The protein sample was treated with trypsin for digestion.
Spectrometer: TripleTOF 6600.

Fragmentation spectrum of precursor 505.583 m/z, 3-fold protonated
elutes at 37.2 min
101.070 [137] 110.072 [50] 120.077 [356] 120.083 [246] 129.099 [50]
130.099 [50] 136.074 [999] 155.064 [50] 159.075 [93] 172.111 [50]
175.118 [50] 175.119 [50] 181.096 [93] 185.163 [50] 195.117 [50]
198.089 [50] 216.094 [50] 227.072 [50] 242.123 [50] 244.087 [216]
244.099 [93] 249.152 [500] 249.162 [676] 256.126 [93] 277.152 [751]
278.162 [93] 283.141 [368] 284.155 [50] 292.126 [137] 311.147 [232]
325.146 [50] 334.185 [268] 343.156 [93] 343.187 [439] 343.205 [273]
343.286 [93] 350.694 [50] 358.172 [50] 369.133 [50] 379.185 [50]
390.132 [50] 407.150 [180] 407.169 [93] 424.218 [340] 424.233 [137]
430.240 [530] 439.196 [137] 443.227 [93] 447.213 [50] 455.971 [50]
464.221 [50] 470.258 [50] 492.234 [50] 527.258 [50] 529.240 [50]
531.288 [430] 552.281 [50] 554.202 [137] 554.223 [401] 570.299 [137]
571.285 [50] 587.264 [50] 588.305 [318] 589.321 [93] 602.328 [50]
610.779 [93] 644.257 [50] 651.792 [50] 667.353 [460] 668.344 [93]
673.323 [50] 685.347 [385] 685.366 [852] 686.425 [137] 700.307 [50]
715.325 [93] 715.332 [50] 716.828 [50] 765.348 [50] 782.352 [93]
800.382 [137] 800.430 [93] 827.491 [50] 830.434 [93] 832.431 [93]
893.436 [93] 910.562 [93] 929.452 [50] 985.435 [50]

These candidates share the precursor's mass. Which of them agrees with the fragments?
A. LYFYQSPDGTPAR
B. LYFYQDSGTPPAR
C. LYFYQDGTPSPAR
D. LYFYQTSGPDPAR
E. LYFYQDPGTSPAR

The answer is E, LYFYQDPGTSPAR. How many b and y ions does each candidate match? 8 for A, 10 for B, 11 for C, 8 for D and 13 for E.

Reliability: 0.99
Explained peaks: 101.07 -> immonium Q; 120.08 -> immonium F; 136.07 -> immonium Y; 159.08 -> internal-GT; 172.11 -> y3²⁺; 175.12 -> y1; 216.09 -> internal-QD-CO; 244.09 -> internal-QD; 249.16 -> a2; 256.13 -> internal-PGT; 277.15 -> b2; 292.13 -> internal-YQ; 334.19 -> y7-H2O²⁺; 343.16 -> internal-PGTS; 343.19 -> y7²⁺; 343.21 -> y3; 407.15 -> internal-YQD; 424.22 -> b3; 430.24 -> y4; 439.20 -> internal-FYQ; 531.29 -> y5; 554.22 -> internal-FYQD; 570.30 -> y6-H2O; 571.29 -> y6-NH3; 587.26 -> b4; 588.31 -> y6; 610.78 -> y11-H2O²⁺; 667.35 -> y7-H2O; 668.34 -> y7-NH3; 685.37 -> y7; 715.33 -> b5; 782.35 -> y8-H2O; 800.38 -> y8